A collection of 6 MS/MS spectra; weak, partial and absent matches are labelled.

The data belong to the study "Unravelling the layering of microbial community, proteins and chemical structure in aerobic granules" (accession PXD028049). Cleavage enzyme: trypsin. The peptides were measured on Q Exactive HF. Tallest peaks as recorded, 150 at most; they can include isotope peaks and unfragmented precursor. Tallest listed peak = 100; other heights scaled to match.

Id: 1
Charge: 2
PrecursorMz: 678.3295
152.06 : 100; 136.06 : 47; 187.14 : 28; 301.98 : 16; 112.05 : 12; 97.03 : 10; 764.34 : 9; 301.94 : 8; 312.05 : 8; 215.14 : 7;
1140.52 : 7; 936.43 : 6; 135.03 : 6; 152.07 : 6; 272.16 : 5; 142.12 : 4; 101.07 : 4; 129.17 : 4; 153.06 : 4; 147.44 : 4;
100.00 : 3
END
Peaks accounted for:
m/z 764.34: y8
m/z 936.43: y10 +TA
m/z 1140.52: y12 +GF
m/z 215.14: b2 +TI
m/z 272.16: b3 +G
m/z 187.14: a2
ID: TIGFTAGESSDAAK with an M+1 precursor
Certainty: probable, 90%
Cleavages seen: 4 of 13
Order taken from the database: T1-I2, T5-A6, G7-K14

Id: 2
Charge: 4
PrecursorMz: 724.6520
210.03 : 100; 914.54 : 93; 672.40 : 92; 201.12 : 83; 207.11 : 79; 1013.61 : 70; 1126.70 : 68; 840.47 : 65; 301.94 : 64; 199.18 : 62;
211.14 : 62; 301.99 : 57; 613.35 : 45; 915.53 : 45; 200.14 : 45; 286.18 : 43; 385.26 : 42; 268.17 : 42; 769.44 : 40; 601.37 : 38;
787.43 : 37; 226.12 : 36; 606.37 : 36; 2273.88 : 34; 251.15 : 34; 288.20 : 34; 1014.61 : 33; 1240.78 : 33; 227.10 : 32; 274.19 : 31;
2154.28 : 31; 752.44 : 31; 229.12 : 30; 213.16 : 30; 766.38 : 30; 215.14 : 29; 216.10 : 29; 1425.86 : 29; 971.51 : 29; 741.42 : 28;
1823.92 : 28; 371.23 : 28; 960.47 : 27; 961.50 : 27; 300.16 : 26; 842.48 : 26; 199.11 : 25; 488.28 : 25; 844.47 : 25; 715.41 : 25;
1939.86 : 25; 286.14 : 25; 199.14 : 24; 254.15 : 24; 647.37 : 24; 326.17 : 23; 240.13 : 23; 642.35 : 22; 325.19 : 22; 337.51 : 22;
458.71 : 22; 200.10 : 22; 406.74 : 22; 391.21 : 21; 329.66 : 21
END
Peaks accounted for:
m/z 488.28: y4
m/z 601.37: y5 +L
m/z 672.40: y6 +A
m/z 914.54: y8 +NK
m/z 1013.61: y9 +V
m/z 1126.70: y10 +L
m/z 1425.86: y13 +DAL
m/z 842.48: y15^2+ +EE
m/z 971.51: y18^2+ +SGN
m/z 613.35: b5
m/z 769.44: b7 +GV
m/z 840.47: b8 +A
m/z 207.11: a2
m/z 300.16: int. DAL
m/z 1014.61: y9 isotope
ID: AYKHIGVAISGNEEDALLVNKALELAR with an M+1 precursor
Certainty: probable, 90%
Cleavages seen: 12 of 26
Order taken from the database: A1-I5, G6-V7, S10-N12, D15-L17, N20-K21, E24-R27

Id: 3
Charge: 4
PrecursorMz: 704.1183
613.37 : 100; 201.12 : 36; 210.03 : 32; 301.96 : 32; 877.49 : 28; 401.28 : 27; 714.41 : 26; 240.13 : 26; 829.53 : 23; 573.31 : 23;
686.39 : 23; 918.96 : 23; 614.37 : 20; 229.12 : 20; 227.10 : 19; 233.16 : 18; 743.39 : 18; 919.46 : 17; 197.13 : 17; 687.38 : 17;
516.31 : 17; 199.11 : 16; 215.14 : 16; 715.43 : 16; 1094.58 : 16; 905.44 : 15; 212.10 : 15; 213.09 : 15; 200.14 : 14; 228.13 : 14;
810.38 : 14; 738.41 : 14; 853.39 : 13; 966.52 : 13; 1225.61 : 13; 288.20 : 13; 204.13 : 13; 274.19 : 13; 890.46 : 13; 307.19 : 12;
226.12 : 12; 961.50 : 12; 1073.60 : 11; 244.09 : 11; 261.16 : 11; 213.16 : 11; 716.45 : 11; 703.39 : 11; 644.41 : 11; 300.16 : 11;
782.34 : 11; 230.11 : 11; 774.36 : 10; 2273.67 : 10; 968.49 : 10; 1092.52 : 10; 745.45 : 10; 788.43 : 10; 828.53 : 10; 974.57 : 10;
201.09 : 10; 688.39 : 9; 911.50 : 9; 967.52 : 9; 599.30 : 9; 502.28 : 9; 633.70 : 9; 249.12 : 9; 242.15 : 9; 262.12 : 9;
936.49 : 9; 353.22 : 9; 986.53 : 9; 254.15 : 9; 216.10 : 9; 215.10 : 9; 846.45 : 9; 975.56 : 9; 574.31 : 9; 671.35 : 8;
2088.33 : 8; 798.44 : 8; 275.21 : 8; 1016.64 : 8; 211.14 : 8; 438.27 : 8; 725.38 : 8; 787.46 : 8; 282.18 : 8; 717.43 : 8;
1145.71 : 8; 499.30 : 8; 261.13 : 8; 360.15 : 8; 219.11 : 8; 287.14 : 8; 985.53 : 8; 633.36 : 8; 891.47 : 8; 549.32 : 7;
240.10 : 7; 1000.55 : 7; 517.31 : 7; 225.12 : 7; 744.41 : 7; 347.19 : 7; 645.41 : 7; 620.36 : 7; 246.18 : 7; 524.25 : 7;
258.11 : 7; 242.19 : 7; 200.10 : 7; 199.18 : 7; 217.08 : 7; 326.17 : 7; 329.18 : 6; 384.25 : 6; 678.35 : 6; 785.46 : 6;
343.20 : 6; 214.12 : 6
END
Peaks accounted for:
m/z 288.20: y2 +LR
m/z 401.28: y3 +I
m/z 516.31: y4 +D
m/z 613.37: y5 +P
m/z 307.19: y5^2+
m/z 714.41: y6 +T
m/z 877.49: y7 +Y
m/z 261.16: b2 +IF
m/z 347.19: b8^3+
m/z 918.96: b15^2+
m/z 968.49: b16^2+ +V
m/z 384.25: y3-NH3
m/z 233.16: a2
m/z 326.17: int. PDI
m/z 549.32: int. YRKT
m/z 614.37: y5 isotope
m/z 919.46: b15^2+ isotope
ID: IFTEYRKTHNQGVFDVYTPDILR with an M+1 precursor
Certainty: probable, 90%
Cleavages seen: 9 of 22
Order taken from the database: I1-F2, T3-T8, H9-D15, L22-R23

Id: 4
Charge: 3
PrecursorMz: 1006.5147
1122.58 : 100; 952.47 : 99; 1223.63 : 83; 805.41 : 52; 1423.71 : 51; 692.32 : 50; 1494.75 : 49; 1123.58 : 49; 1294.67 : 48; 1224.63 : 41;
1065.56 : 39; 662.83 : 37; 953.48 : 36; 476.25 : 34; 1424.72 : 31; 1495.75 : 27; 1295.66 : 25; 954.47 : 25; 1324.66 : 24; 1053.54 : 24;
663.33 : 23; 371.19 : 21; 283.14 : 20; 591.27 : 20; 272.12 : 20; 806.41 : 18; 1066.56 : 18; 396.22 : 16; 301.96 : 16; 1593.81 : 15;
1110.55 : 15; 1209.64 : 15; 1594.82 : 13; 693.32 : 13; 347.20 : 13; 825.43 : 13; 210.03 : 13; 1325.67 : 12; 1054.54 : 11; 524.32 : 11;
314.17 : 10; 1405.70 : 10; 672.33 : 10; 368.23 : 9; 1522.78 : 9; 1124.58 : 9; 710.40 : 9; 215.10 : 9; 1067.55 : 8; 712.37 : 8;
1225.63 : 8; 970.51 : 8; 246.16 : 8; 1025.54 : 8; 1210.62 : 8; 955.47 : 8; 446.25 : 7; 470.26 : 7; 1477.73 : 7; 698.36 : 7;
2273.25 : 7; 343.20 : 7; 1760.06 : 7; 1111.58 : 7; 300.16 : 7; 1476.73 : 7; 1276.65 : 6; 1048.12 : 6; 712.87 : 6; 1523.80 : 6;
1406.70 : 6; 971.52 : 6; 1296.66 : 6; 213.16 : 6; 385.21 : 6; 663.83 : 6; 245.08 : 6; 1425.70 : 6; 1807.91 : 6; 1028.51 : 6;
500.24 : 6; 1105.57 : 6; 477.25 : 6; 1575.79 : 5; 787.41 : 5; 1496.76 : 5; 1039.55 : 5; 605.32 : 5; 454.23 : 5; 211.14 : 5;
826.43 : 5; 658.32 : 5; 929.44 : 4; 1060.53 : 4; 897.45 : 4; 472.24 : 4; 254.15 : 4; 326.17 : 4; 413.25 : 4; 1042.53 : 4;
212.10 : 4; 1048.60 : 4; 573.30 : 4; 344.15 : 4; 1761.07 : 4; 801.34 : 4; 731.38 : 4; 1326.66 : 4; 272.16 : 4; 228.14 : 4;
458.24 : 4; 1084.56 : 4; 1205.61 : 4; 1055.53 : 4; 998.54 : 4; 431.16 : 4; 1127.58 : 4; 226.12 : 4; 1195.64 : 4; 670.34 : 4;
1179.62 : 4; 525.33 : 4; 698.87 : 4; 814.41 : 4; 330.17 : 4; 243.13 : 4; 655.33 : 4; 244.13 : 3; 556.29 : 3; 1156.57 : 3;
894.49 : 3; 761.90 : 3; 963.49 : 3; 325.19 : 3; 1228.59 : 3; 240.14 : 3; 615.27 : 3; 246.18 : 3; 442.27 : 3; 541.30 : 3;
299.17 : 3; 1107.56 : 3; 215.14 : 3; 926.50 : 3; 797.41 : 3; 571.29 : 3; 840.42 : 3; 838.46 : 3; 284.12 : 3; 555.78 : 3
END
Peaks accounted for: no ion series assigned
ID: no confident match

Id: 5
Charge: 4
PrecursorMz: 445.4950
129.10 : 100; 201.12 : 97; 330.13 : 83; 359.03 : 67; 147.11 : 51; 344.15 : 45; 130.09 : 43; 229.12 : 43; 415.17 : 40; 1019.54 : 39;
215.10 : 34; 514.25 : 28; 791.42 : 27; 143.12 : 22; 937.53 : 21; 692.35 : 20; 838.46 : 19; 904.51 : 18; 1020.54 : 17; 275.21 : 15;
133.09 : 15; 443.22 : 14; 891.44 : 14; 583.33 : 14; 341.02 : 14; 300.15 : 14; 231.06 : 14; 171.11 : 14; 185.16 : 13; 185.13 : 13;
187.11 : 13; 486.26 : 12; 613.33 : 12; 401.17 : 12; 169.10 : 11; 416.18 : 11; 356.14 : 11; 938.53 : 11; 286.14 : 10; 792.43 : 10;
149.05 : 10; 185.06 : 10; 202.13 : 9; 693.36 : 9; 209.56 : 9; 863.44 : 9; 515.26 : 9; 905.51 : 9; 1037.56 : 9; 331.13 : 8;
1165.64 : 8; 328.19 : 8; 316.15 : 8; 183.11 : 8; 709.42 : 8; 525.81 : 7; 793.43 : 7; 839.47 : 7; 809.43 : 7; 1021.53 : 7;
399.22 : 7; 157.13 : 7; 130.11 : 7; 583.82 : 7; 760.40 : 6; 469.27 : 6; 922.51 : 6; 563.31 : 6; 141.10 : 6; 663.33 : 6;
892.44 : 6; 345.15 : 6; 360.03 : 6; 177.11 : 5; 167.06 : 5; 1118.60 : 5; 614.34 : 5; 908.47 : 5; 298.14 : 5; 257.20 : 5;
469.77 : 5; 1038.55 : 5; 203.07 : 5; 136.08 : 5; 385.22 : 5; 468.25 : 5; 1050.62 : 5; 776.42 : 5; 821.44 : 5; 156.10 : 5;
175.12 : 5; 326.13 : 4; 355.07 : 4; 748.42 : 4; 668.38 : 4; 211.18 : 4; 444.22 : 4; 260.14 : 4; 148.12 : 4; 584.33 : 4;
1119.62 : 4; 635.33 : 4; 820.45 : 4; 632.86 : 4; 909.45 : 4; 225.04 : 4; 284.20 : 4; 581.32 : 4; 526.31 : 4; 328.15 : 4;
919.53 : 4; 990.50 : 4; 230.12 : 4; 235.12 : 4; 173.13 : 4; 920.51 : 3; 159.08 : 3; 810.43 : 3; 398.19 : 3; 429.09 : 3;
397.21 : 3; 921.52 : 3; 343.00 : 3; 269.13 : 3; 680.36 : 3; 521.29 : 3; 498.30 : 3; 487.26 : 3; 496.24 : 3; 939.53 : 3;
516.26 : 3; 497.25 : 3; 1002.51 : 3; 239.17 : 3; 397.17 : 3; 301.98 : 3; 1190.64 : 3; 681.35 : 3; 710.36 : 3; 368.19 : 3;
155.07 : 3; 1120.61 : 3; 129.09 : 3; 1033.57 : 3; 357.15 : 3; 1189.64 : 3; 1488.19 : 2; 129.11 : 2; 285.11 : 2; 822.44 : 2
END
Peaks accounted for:
m/z 147.11: y1 +K
m/z 275.21: y2 +K
m/z 709.42: y5 +RFM
m/z 838.46: y6 +E
m/z 937.53: y7 +V
m/z 469.27: y7^2+
m/z 1050.62: y8 +L
m/z 525.81: y8^2+
m/z 1165.64: y9 +D
m/z 583.33: y9^2+
m/z 632.86: y10^2+ +V
m/z 668.38: y11^2+ +A
m/z 215.10: b2 +VD
m/z 330.13: b3 +D
m/z 443.22: b4 +L
m/z 514.25: b5 +A
m/z 129.10: y1-H2O
m/z 130.09: y1-NH3
m/z 257.20: y2-H2O
m/z 820.45: y6-H2O
m/z 821.44: y6-NH3
m/z 919.53: y7-H2O
m/z 920.51: y7-NH3
m/z 496.24: b5-H2O
m/z 187.11: a2
m/z 486.26: a5
m/z 284.20: int. LAV
m/z 286.14: int. AVD
m/z 300.15: int. DLA
m/z 328.19: int. VDL
m/z 344.15: int. DDL
m/z 385.22: int. VER
m/z 399.22: int. DLAV
m/z 563.31: int. RFMK
m/z 129.11: immonium R
m/z 130.11: y1-H2O isotope
m/z 148.12: y1 isotope
m/z 331.13: b3 isotope
m/z 345.15: int. DDL isotope
m/z 444.22: b4 isotope
m/z 469.77: y7^2+ isotope
m/z 487.26: a5 isotope
m/z 515.26: b5 isotope
m/z 516.26: b5 2nd isotope
m/z 526.31: y8^2+ isotope
m/z 583.82: y9^2+ isotope
m/z 584.33: y9^2+ 2nd isotope
m/z 822.44: y6-NH3 isotope
m/z 839.47: y6 isotope
m/z 921.52: y7-NH3 isotope
ID: VDDLAVDLVERFMKK with an M+1 precursor
Certainty: confident, 99%
Cleavages seen: 11 of 14
Order taken from the database: V1-D2, R11-M13

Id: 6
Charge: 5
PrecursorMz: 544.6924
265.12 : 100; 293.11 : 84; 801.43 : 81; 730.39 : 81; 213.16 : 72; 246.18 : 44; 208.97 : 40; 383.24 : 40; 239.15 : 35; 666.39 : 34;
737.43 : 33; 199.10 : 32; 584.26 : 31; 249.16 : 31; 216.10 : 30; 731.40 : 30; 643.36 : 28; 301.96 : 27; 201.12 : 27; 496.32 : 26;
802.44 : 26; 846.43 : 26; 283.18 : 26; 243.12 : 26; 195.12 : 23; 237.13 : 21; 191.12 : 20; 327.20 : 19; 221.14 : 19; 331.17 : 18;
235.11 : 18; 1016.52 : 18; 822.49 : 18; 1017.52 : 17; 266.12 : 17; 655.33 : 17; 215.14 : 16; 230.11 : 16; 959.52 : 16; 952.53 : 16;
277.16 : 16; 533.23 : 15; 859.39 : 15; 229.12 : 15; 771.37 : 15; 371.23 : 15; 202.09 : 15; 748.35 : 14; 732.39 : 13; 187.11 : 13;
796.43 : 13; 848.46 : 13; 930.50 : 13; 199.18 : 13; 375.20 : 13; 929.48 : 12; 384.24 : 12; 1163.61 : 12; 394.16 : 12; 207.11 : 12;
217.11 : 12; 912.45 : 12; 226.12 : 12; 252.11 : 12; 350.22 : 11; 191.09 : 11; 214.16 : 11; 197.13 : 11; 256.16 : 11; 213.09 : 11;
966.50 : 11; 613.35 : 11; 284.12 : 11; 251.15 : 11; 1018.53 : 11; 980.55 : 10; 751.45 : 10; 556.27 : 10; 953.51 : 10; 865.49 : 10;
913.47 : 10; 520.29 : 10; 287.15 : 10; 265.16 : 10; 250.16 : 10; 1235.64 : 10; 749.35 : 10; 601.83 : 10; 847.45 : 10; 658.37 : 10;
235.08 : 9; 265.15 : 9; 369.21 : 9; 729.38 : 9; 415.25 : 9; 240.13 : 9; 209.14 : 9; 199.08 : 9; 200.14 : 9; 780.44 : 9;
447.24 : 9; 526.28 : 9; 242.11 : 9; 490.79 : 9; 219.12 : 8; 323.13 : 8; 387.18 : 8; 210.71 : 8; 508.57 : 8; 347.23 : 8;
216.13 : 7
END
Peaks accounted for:
m/z 246.18: y2 +VK
m/z 383.24: y3 +H
m/z 496.32: y4 +I
m/z 643.36: y5 +M[Oxidation]
m/z 730.39: y6 +S
m/z 801.43: y7 +A
m/z 929.48: y8 +Q
m/z 1016.52: y9 +S
m/z 213.16: b2 +VI
m/z 959.52: b17^2+
m/z 666.39: y6-CH4SO
m/z 737.43: y7-CH4SO
m/z 865.49: y8-CH4SO
m/z 912.45: y8-NH3
m/z 952.53: y9-CH4SO
m/z 1163.61: y21-NH3^2+
m/z 256.16: int. LAA
m/z 350.22: int. IHV
m/z 394.16: int. YET
m/z 214.16: b2 isotope
m/z 384.24: y3 isotope
m/z 731.40: y6 isotope
m/z 732.39: y6 2nd isotope
m/z 802.44: y7 isotope
m/z 930.50: y8 isotope
ID: VIYETQSTHKLLAAFSQASM[Oxidation]IHVK with an M+1 precursor
Certainty: probable, 90%
Cleavages seen: 9 of 23
Order taken from the database: V1-I2, Y3-F15, V23-K24